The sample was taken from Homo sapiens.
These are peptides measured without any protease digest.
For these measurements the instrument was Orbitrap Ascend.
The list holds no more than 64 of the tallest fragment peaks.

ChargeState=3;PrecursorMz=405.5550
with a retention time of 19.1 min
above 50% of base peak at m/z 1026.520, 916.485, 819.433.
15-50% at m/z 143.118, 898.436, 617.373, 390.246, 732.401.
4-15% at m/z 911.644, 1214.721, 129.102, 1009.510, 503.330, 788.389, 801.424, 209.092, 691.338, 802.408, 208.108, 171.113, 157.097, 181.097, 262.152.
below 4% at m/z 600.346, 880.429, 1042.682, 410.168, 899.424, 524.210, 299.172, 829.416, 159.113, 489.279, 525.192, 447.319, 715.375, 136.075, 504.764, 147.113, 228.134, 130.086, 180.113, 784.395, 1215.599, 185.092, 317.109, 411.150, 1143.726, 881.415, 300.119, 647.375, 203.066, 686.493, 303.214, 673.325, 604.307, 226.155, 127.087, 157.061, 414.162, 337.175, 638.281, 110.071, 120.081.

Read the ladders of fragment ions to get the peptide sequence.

The precursor has m/z 405.5550 and charge 3+, which gives a neutral mass of 1213.643 Da.

y ladder as read from the C-terminus, with water plus a proton (19.018) as the base:
y1 147.113: +128.095 = K
y2 303.214: +156.101 = R
y3 390.246: +87.032 = S
y4 503.330: +113.084 = L/I
y5 617.373: +114.043 = N
y6 732.401: +115.028 = D
y7 819.433: +87.032 = S
y8 916.485: +97.052 = P
From the final y ion to the full peptide (MH+): 298.17 = an open gap

Here is the b series, read from the N-terminus and starting from a proton (1.007):
b2 171.113: +170.106 = a gap (could be A + V, or G + L/I, in either order)
b3 299.172: +128.059 = Q

That gives <170.106>QPSDNLSRK; these steps do not settle the rest. L = Leu or Ile.

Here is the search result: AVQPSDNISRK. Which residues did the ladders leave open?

The gap of 170.106 is AV, calculated 170.106.
Whole peptide: calculated 1213.641 Da, measured 1213.643.

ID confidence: 0.99
Marked peaks: y1 at 147.113, y2 at 303.214, y3 at 390.246, y4 at 503.330, y5 at 617.373, y6 at 732.401, y7 at 819.433, y8 at 916.485, b2 at 171.113, b3 at 299.172, y1-H2O at 129.102, y1-NH3 at 130.086, y5-NH3 at 600.346, y6-NH3 at 715.375, y7-H2O at 801.424, y7-NH3 at 802.408, a2 at 143.118, int PS-CO at 157.097, int PS at 185.092, int SD at 203.066, int VQ at 228.134, int PSD at 300.119, int SDN at 317.109, int PSDN at 414.162
Probably mixed in: ATMPKKGILKK, 3+, precursor 405.59. Ions: y6 at 686.493, y8 at 911.644, y9 at 1042.682, y10 at 1143.726